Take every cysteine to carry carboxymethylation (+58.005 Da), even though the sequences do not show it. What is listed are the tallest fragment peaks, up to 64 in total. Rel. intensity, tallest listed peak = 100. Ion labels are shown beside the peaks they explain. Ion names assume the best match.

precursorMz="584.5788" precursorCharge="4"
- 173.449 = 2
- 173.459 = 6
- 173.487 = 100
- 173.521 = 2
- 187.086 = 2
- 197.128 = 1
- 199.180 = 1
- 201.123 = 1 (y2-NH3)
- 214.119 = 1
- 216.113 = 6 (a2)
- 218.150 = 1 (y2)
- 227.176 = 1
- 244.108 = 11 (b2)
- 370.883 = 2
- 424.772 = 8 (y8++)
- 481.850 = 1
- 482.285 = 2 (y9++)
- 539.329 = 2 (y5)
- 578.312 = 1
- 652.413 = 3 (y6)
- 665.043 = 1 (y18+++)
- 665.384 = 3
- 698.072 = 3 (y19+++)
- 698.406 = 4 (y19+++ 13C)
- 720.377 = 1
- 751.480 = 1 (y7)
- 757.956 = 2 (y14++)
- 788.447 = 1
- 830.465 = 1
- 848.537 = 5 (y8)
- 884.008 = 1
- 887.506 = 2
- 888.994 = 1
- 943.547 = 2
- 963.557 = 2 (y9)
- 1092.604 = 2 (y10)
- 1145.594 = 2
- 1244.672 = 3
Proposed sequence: GWVNLNHPVLLEDPVLHAIAK (99%)
PTMs: none; Precursor mass error: +0.5 ppm; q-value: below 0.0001; Observed mass: 2334.286 Da; Order not shown by the fragments: G1-W2, N4-H7, P8-L11, H17-I19, A20-K21

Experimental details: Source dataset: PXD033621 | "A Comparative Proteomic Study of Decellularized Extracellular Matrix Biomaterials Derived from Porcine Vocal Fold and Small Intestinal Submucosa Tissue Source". Derived from Sus scrofa. The sample: material: vocal fold; treatment: native (not decellularized). Protease: trypsin. MS used: Orbitrap Fusion.